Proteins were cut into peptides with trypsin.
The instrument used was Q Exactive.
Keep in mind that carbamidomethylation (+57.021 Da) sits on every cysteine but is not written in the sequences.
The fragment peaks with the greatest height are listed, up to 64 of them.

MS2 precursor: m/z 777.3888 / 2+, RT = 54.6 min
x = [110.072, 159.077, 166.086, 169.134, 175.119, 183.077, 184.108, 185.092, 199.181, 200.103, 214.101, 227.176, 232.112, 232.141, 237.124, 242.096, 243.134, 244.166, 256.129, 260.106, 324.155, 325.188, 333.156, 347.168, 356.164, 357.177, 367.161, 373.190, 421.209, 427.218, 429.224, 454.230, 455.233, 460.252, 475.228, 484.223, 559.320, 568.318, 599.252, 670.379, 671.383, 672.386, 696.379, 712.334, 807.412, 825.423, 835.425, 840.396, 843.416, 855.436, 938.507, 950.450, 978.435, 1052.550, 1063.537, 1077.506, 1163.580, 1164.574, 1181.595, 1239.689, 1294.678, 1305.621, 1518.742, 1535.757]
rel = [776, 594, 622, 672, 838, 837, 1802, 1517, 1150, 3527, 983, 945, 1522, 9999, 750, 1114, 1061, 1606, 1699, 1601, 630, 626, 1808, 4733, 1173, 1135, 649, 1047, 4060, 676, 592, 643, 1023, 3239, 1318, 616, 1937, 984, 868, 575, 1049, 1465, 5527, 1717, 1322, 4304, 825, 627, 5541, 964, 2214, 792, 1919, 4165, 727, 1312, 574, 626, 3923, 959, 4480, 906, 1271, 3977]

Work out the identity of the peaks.
* 175.12 = y(1)
* 232.14 = y(2)
* 347.17 = y(3)
* 460.25 = y(4)
* 559.32 = y(5)
* 696.38 = y(6)
* 825.42 = y(7)
* 938.51 = y(8)
* 1052.55 = y(9)
* 1181.60 = y(10)
* 1294.68 = y(11)
* 260.11 = b(2)
* 373.19 = b(3)
* 807.41 = y(7)-H2O
* 1163.58 = y(10)-H2O
* 1164.57 = y(10)-NH3
* 242.10 = b(2)-H2O
* 356.16 = b(3)-NH3
* 484.22 = b(4)-H2O
* 599.25 = b(5)-NH3
* 712.33 = b(6)-NH3
* 840.40 = b(7)-H2O
* 978.44 = b(8)-NH3
* 1077.51 = b(9)-NH3
* 1305.62 = b(11)-NH3
* 232.11 = a(2)
* 243.13 = int. LE
* 357.18 = int. LEN
* 110.07 = imm(H)

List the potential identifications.
1. QMLENLEHVLN(+0.98)GR | 99%

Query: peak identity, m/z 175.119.
That's y(1) at m/z 175.119, in other words the last residue (R), charge 1+.